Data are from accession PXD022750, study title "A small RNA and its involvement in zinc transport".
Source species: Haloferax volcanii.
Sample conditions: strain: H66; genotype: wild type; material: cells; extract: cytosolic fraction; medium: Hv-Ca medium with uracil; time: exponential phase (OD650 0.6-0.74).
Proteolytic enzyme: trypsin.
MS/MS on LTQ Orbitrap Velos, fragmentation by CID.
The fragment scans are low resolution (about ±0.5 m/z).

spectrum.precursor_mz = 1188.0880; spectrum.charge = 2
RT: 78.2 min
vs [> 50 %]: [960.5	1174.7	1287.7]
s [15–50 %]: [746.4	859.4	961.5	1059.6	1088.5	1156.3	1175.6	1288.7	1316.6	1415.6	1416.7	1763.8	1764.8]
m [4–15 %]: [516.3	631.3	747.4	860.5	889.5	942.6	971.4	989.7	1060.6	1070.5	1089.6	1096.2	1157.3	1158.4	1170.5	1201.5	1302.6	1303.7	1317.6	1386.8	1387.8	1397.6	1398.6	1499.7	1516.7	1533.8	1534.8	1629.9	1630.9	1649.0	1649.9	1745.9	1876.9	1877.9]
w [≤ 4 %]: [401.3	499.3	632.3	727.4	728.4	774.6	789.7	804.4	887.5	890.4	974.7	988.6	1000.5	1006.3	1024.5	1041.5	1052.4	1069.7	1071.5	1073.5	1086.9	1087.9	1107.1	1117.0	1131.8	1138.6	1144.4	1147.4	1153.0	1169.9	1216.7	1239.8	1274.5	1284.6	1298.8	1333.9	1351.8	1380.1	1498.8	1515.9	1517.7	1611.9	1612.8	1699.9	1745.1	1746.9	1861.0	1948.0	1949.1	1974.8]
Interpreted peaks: 401.3 y_3; 516.3 y_4; 631.3 y_5; 632.3 y_5 isotope; 727.4 b_7; 746.4 y_6; 747.4 y_6 isotope; 859.4 y_7; 860.5 y_7 isotope; 942.6 y_8-H2O; 960.5 y_8; 961.5 y_8 isotope; 971.4 b_9-H2O; 1041.5 y_9-H2O; 1059.6 y_9; 1060.6 y_9 isotope; 1070.5 b_10-H2O; 1088.5 b_10; 1089.6 b_10 isotope; 1096.2 y_19++; 1174.7 y_10; 1175.6 y_10 isotope; 1201.5 b_11; 1287.7 y_11; 1288.7 y_11 isotope; 1316.6 b_12; 1317.6 b_12 isotope; 1386.8 y_12; 1387.8 y_12 isotope; 1397.6 b_13-H2O; 1398.6 b_13-NH3; 1415.6 b_13; 1416.7 b_13 isotope; 1498.8 b_14-H2O; 1499.7 b_14-NH3; 1533.8 y_13; 1534.8 y_13 isotope; 1629.9 b_15; 1630.9 b_15 isotope; 1649.0 y_14; 1649.9 y_14 isotope; 1745.9 y_15-H2O; 1746.9 y_15-H2O isotope; 1763.8 y_15; 1764.8 y_15 isotope; 1876.9 y_16; 1877.9 y_16 isotope; 1948.0 y_17; 1949.1 y_17 isotope; 1974.8 b_18
Call: IAQDAIDDM(ox)VLDVTLDDDLLR
Match probability: 99%
Elemental formula: C100H167N25O39S
Precursor mass error: +1.7 ppm
Explained intensity: 80%
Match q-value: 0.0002
From protein: Thermosome subunit 3 (cct3, Q9HHA2)
Location: 134-154
Organism: Haloferax volcanii
Order not shown by the fragments: I1-A2, Q3-D4, L19-R21